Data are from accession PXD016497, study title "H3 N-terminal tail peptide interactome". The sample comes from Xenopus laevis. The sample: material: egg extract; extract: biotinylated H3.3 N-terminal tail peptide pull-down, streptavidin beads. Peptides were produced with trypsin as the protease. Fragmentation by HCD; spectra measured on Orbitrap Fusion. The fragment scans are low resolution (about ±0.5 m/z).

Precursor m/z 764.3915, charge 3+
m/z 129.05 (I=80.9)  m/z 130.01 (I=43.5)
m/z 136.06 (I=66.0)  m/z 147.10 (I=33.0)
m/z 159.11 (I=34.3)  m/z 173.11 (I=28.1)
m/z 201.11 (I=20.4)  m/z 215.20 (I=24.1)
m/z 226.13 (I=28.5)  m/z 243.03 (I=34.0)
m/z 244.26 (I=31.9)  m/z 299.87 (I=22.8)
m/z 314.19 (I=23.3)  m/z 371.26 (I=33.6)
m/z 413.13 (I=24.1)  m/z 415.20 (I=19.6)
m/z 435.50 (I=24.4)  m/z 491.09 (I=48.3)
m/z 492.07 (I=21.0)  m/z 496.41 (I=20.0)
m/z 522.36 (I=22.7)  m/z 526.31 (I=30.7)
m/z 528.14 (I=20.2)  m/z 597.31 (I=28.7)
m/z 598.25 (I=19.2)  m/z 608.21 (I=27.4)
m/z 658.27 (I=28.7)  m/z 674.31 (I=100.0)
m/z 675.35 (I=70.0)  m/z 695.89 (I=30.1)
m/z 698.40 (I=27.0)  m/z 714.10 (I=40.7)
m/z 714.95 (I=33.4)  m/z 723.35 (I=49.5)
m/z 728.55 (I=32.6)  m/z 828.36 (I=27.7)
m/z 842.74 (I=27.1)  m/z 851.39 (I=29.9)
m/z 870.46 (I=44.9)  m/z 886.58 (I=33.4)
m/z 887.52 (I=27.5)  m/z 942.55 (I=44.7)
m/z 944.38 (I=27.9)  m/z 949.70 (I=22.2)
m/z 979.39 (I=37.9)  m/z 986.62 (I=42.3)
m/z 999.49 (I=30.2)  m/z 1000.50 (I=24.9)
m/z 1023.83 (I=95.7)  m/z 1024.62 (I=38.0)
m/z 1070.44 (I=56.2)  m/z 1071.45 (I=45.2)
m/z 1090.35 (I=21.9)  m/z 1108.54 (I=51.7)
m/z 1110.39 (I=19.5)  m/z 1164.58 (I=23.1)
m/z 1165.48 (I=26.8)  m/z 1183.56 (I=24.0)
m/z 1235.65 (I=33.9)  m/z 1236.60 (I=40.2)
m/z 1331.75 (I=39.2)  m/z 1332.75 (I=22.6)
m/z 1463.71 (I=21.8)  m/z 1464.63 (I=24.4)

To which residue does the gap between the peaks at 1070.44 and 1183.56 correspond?
A gap of 113.12 fits leucine or isoleucine (L/I), residue mass 113.08.

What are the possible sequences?
KTPMSIVLEALEQQDENFAK (confident)

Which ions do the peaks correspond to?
[(129.05, "y1-H2O"), (147.10, "y1"), (201.11, "y2-NH3"), (528.14, "b5-NH3"), (608.21, "y5"), (658.27, "b6"), (723.35, "y6"), (842.74, "b15++"), (851.39, "y7"), (870.46, "b8"), (979.39, "y8"), (999.49, "b9"), (1070.44, "b10"), (1071.45, "b10 M+1"), (1090.35, "y9-H2O"), (1108.54, "y9"), (1183.56, "b11")]

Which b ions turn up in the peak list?
b6, b8, b9, b10, b11 and b15.

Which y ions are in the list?
y1, y5, y6, y7, y8 and y9.

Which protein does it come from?
PRA1 family protein (arl6ip5.S, Q3B8F4), residues 159 to 178.